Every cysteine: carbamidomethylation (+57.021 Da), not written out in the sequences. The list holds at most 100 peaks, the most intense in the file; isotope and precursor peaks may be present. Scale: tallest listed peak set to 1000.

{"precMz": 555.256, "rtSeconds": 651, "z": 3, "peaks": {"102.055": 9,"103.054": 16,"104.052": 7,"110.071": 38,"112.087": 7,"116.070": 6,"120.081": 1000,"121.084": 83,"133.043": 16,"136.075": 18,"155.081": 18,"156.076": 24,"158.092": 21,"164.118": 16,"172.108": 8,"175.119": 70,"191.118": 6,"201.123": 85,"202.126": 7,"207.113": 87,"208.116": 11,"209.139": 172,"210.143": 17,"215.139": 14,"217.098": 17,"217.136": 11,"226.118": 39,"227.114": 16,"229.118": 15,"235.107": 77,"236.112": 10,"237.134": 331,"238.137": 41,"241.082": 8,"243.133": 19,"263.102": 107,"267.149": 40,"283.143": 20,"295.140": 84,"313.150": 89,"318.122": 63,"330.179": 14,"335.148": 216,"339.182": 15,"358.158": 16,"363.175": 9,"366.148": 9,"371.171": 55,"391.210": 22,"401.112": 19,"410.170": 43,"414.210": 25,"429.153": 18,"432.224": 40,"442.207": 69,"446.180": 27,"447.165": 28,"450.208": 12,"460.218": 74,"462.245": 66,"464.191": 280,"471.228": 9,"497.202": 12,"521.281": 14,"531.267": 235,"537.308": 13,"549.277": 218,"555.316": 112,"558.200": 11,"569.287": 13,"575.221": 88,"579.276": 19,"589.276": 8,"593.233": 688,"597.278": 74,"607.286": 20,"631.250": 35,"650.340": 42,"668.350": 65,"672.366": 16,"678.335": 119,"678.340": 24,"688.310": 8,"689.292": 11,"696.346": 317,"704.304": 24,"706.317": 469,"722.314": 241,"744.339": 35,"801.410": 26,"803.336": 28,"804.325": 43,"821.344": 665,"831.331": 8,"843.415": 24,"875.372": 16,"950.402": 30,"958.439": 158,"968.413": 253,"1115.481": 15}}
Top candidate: HVPGASFFDIEECR
Confidence: confident
Modified residues: only the fixed ones
Monoisotopic mass: 1662.7460 Da
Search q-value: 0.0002
Observed mass: 1662.746 Da
Stretches of unproven order: H1-V2, P3-G4
Peak identities: 102.055 E immonium | 110.071 H immonium | 112.087 R-NH3 immonium | 120.081 F immonium | 121.084 F immonium isotope | 133.043 C(cam) immonium | 155.081 int PG | 158.092 y1-NH3 | 175.119 y1 | 201.123 int DI-CO | 202.126 int DI-CO isotope | 207.113 int SF-CO | 208.116 int SF-CO isotope | 209.139 a2 | 210.143 a2 isotope | 215.139 int IE-CO | 217.098 int SF-H2O | 226.118 int PGA | 229.118 int DI | 235.107 int SF | 236.112 int SF isotope | 237.134 b2 | 238.137 b2 isotope | 243.133 int IE | 263.102 int FD | 313.150 int PGAS | 318.122 y2-NH3 | 335.148 y2 | 358.158 int DIE | 391.210 b4 | 410.170 int FFD | 446.180 y3-H2O | 447.165 y3-NH3 | 460.218 int PGASF | 462.245 b5 | 464.191 y3 | 497.202 int SFFD | 521.281 a6 | 531.267 b6-H2O | 549.277 b6 | 575.221 y4-H2O | 593.233 y4 | 607.286 int PGASFF | 668.350 a7 | 678.335 b7-H2O | 688.310 y5-H2O | 689.292 y5-NH3 | 696.346 b7 | 706.317 y5 | 803.336 y6-H2O | 804.325 y6-NH3 | 821.344 y6 | 843.415 b8 | 950.402 y7-H2O | 958.439 b9 | 968.413 y7 | 1115.481 y8

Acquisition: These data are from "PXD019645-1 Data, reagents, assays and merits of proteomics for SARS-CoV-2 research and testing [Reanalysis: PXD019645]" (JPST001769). Digestion: trypsin. The instrument used was Orbitrap Fusion Lumos.